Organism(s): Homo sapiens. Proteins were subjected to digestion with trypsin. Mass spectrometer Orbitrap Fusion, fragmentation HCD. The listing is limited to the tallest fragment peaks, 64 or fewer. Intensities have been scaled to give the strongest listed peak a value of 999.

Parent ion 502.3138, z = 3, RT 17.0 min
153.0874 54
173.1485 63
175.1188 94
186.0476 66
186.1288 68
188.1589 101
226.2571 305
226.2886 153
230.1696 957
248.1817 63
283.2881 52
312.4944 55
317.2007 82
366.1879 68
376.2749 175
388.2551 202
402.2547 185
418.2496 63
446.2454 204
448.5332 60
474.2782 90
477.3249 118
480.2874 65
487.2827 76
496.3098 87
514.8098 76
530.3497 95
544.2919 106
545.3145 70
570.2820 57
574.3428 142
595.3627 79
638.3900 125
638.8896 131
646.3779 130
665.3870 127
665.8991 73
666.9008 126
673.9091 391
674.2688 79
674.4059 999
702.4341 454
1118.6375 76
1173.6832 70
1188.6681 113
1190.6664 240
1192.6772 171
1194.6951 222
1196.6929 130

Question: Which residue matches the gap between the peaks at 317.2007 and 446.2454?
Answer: The gap comes to 129.0447. The residue that fits is glutamate (E), residue mass 129.0426.

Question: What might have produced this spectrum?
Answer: [TMT6plex]-SEK[TMT6plex]PQTK[TMT6plex], 95%

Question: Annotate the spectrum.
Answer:
mz,ion
376.27,y1 +K[TMT6plex]
477.32,y2 +T
702.43,y4 +PQ
530.35,y5^2 +K[TMT6plex]
317.20,b1 +[TMT6plex]-S
446.25,b2 +E
402.25,b3^2 +K[TMT6plex]
514.81,b5^2 +PQ
418.25,a2
496.31,p-H2O^3
230.17,cleaved tag

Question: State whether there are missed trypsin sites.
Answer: The peptide contains none.

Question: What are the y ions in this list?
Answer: y1, y2, y4 and y5.